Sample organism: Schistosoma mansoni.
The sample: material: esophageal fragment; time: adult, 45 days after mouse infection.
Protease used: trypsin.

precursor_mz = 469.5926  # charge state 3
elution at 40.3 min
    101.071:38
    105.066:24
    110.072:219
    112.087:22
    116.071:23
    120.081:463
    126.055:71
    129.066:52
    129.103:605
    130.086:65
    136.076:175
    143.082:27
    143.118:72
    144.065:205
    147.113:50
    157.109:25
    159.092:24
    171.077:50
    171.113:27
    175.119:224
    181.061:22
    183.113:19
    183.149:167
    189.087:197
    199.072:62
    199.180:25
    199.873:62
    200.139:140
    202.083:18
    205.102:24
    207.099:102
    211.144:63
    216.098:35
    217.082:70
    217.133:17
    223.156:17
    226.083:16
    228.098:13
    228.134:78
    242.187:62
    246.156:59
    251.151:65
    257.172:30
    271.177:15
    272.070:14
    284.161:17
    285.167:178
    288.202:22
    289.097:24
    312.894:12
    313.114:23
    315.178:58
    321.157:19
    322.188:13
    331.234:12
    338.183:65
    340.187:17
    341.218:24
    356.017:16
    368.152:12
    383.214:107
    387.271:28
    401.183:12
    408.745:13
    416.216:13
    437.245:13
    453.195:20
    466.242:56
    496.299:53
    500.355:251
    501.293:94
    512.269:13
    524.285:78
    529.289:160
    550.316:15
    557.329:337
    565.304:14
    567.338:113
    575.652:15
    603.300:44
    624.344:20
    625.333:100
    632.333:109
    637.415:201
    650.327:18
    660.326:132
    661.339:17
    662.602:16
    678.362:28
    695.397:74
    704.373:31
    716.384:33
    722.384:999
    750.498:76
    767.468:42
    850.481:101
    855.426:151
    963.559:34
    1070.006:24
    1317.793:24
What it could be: {"DTNLLKPTSVYR": 0.99}
Modified residues: none | Precursor error: -0.4 ppm | Bonds covered: 8 of 11 | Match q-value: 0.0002 | From protein: DH domain-containing protein (A0A3Q0KRP4) | Species: Schistosoma mansoni | Order not shown by the fragments: D1-T2, N3-L4, S9-V10
Explained peaks:
* 112.087 = imm(R-17)
* 136.076 = imm(Y)
* 157.109 = y(1)-18
* 175.119 = y(1)
* 189.087 = a(2)
* 199.072 = b(2)-18
* 217.082 = b(2)
* 313.114 = b(3)-18
* 321.157 = y(2)-17
* 338.183 = y(2)
* 341.218 = internal NLL
* 383.214 = b(7)-17^2+
* 524.285 = y(4)
* 625.333 = y(5)
* 704.373 = y(6)-18
* 722.384 = y(6)
* 850.481 = y(7)
* 963.559 = y(8)
Probable second peptide in the scan: RQPFMFSQC(+57.02)QAIHAR (4+, m/z 469.98): y(2) 246.156, b(2) 285.167, y(4) 496.299, b(4) 529.289, y(5) 567.338, b(5) 660.326, y(6) 695.397, y(7) 855.426